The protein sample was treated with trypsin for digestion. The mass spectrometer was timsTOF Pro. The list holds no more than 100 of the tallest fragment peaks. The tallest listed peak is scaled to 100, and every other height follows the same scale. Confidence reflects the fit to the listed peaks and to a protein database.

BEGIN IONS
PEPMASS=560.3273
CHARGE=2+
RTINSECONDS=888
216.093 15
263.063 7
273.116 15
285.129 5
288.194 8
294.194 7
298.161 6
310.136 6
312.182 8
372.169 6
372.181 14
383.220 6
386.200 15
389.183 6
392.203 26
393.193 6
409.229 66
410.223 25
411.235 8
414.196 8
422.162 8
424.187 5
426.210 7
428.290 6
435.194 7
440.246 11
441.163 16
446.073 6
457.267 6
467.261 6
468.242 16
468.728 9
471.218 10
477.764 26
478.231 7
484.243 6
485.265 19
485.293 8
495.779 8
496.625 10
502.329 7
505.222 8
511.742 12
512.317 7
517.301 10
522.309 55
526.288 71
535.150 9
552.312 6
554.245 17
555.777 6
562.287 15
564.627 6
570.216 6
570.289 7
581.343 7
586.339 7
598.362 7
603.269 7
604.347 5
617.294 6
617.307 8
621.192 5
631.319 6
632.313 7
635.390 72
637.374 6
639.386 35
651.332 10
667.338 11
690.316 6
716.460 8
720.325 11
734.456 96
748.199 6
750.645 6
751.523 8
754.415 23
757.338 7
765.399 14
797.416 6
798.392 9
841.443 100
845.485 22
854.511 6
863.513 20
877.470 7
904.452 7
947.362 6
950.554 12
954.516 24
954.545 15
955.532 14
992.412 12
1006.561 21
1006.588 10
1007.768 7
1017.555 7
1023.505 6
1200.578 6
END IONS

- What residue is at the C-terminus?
  The residue is arginine (R).

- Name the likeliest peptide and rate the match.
  1. IGSQVIIPHR (99%)

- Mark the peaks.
  273.12 = internal-GSQ; 312.18 = y2+; 386.20 = b4+; 392.20 = y3-NH3+; 409.23 = y3+; 467.26 = b5-H2O+; 468.24 = b5-NH3+; 485.27 = b5+; 522.31 = y4+; 598.36 = b6+; 635.39 = y5+; 734.46 = y6+; 845.49 = y7-NH3+; 1006.59 = y9+

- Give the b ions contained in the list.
  b4, b5 and b6.

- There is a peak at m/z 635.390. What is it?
  m/z 635.390 is identified as y5+, representing the last 5 residues (IIPHR), charge 1+.

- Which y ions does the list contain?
  y2, y3, y4, y5, y6 and y9.